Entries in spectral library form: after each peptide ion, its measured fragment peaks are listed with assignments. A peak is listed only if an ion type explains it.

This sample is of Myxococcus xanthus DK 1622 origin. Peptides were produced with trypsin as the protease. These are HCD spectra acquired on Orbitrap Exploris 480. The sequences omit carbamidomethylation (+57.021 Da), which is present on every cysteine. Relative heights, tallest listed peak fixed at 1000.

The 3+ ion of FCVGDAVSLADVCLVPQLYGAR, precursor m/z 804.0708
Masse 260.1060 Int. 191 = int(CV)
Masse 274.1217 Int. 209 = int(CL)
Masse 300.1558 Int. 131 = int(LAD)
Masse 303.1776 Int. 221 = y3
Masse 308.1064 Int. 381 = b2
Masse 339.2041 Int. 108 = int(PQL)
Masse 343.1597 Int. 120 = int(VGDA)
Masse 387.1896 Int. 404 = int(SLAD)
Masse 402.7225 Int. 1000 = y7 2+
Masse 407.1762 Int. 165 = b3
Masse 452.2581 Int. 115 = y8 2+
Masse 579.2256 Int. 100 = b5
Masse 579.3270 Int. 307 = y5
Masse 650.2625 Int. 190 = b6
Masse 707.3842 Int. 229 = y6
Masse 721.3333 Int. 137 = a7
Masse 731.3265 Int. 104 = b7-H2O
Masse 749.3280 Int. 660 = b7
Masse 787.4155 Int. 123 = y7-NH3
Masse 818.3454 Int. 265 = b8-H2O
Masse 836.3686 Int. 221 = b8
Masse 903.5021 Int. 962 = y8
Masse 931.4409 Int. 117 = b9-H2O
Masse 949.4513 Int. 168 = b9
Masse 1002.4838 Int. 116 = b10-H2O
Masse 1016.5861 Int. 664 = y9
Masse 1020.4724 Int. 239 = b10
Masse 1135.5123 Int. 715 = b11
Masse 1176.6215 Int. 910 = y10
Masse 1216.5879 Int. 79 = b12-H2O
Masse 1234.5824 Int. 196 = b12
Masse 1275.7063 Int. 108 = y11
Masse 1376.5975 Int. 80 = b13-H2O
Masse 1390.7123 Int. 152 = y12
Masse 1394.6215 Int. 208 = b13
Confidence: near certain, 99%